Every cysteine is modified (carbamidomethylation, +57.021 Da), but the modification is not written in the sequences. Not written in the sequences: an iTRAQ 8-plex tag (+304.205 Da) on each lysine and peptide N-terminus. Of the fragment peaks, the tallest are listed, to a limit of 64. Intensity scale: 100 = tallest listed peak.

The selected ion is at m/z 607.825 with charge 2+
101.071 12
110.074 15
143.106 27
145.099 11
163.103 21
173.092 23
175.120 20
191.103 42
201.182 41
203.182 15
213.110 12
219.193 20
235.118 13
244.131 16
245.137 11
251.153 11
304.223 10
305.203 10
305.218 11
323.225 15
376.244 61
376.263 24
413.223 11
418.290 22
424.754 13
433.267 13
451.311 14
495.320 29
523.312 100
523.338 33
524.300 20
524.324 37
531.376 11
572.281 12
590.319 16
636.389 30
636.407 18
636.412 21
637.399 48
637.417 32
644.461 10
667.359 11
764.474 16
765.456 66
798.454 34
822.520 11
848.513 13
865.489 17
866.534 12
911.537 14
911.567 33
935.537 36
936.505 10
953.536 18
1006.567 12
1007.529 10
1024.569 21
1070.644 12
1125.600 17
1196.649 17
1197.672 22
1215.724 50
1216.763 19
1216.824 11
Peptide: AFLQ(deam)TSATA, probable
PTMs: deamidation on Q4 | Elemental formula: C47[13C]7H87N12[15N]O18 | Theoretical neutral mass: 1213.6497 Da | Share of listed intensity explained: 34% | Bond coverage: 7 of 8 | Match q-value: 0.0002 | Measured neutral mass: 1213.635 Da | Order taken from the database: T5-S6
Assigned peaks:
101.071 12 unassigned
110.074 15 unassigned
143.106 27 unassigned
145.099 11 unassigned
163.103 21 unassigned
173.092 23 y2-H2O
175.120 20 unassigned
191.103 42 y2
201.182 41 unassigned
203.182 15 unassigned
213.110 12 unassigned
219.193 20 unassigned
235.118 13 unassigned
244.131 16 y3-H2O
245.137 11 unassigned
251.153 11 unassigned
304.223 10 unassigned
305.203 10 unassigned
305.218 11 unassigned
323.225 15 unassigned
376.244 61 b1
376.263 24 unassigned
413.223 11 unassigned
418.290 22 unassigned
424.754 13 unassigned
433.267 13 unassigned
451.311 14 unassigned
495.320 29 a2
523.312 100 b2
523.338 33 unassigned
524.300 20 unassigned
524.324 37 unassigned
531.376 11 unassigned
572.281 12 unassigned
590.319 16 unassigned
636.389 30 unassigned
636.407 18 b3
636.412 21 unassigned
637.399 48 unassigned
637.417 32 unassigned
644.461 10 unassigned
667.359 11 unassigned
764.474 16 unassigned
765.456 66 b4
798.454 34 unassigned
822.520 11 unassigned
848.513 13 unassigned
865.489 17 unassigned
866.534 12 unassigned
911.537 14 unassigned
911.567 33 unassigned
935.537 36 b6-H2O
936.505 10 b6-NH3
953.536 18 b6
1006.567 12 b7-H2O
1007.529 10 b7-NH3
1024.569 21 b7
1070.644 12 unassigned
1125.600 17 b8
1196.649 17 unassigned
1197.672 22 unassigned
1215.724 50 unassigned
1216.763 19 unassigned
1216.824 11 unassigned

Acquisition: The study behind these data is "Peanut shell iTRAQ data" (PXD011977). Species: Arachis hypogaea. Sample conditions: run type: fraction series; material: shell; extract: high-pH reversed-phase peptide fraction; itraq channels: mixed treatment conditions. The protease used was trypsin. Instrument of acquisition: TripleTOF 5600.